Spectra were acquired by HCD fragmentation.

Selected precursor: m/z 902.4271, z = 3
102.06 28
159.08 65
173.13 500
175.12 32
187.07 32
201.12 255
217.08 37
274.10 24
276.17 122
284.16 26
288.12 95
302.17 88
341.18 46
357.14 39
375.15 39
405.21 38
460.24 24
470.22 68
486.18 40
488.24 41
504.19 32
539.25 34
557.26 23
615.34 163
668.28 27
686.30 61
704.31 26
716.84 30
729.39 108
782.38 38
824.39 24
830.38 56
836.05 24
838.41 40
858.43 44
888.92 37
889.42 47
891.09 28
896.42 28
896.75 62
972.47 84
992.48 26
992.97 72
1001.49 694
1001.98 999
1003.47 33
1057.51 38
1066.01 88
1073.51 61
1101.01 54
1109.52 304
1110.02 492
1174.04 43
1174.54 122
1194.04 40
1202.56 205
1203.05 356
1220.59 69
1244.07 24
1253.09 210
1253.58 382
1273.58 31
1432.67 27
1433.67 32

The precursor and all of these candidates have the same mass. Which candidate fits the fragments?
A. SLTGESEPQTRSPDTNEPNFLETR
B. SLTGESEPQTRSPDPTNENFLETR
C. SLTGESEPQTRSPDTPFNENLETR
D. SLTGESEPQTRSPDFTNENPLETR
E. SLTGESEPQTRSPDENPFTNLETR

Choice D, SLTGESEPQTRSPDFTNENPLETR.

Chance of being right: 0.99
Peak annotations:
102.06  immonium E
159.08  internal TG
173.13  a2
175.12  y1
187.07  internal GE
201.12  b2
217.08  internal ES
274.10  internal GES
276.17  y2
284.16  b3-H2O
288.12  internal TGE
302.17  b3
341.18  b4-H2O
375.15  internal TGES
405.21  y3
460.24  a5
470.22  b5-H2O
488.24  b5
557.26  b6-H2O
615.34  y5
686.30  b7-H2O
704.31  b7
716.84  y12++
729.39  y6
838.41  y14++
858.43  y7
888.92  y15++
889.42  y15++ isotope
896.42  p-H2O+++
896.75  p-NH3+++
972.47  y8
992.48  y17-H2O++
992.97  y17-NH3++
1001.49  y17++
1001.98  y17++ isotope
1057.51  y18-NH3++
1066.01  y18++
1073.51  y9
1101.01  y19-NH3++
1109.52  y19++
1110.02  y19++ isotope
1174.04  y20++
1194.04  y21-NH3++
1202.56  y21++
1203.05  y21++ isotope
1220.59  y10
1244.07  y22-H2O++
1253.09  y22++
1253.58  y22++ isotope
1273.58  b12
1432.67  y12
1433.67  y12 isotope